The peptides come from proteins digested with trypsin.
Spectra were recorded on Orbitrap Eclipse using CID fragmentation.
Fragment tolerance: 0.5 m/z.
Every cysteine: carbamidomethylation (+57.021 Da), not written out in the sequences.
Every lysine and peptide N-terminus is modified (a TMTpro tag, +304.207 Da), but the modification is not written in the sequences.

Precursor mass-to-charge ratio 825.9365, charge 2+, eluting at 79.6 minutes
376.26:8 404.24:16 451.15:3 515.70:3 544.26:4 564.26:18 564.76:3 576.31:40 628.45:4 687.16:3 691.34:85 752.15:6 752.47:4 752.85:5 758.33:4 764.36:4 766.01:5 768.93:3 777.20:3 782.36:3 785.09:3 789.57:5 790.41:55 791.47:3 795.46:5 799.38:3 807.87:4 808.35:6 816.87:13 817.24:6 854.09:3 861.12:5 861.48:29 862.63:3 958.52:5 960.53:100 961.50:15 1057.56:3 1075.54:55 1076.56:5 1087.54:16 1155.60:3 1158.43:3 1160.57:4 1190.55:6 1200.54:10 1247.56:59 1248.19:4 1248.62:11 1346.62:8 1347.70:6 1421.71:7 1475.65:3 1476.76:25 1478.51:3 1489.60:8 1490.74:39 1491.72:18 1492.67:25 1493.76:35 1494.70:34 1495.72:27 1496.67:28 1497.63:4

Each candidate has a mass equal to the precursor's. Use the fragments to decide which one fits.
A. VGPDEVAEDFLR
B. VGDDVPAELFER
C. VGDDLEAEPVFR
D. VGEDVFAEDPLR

Answer: B, VGDDVPAELFER.

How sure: almost certain
Assigned peaks: y(3) 451.15, y(4) 564.26, y(6) 764.36, y(7) 861.48, y(8) 960.53, y(9) 1075.54, y(10) 1190.55, y(11) 1247.56, b(1) 404.24, b(3) 576.31, b(4) 691.34, b(5) 790.41, b(7) 958.52, b(8) 1087.54, b(9) 1200.54, b(10) 1347.70, b(11) 1476.76, y(9)-H2O 1057.56, a(1) 376.26, parent-H2O 2+ 816.87, b(5) isotope 791.47, y(7) isotope 862.63, y(8) isotope 961.50, y(9) isotope 1076.56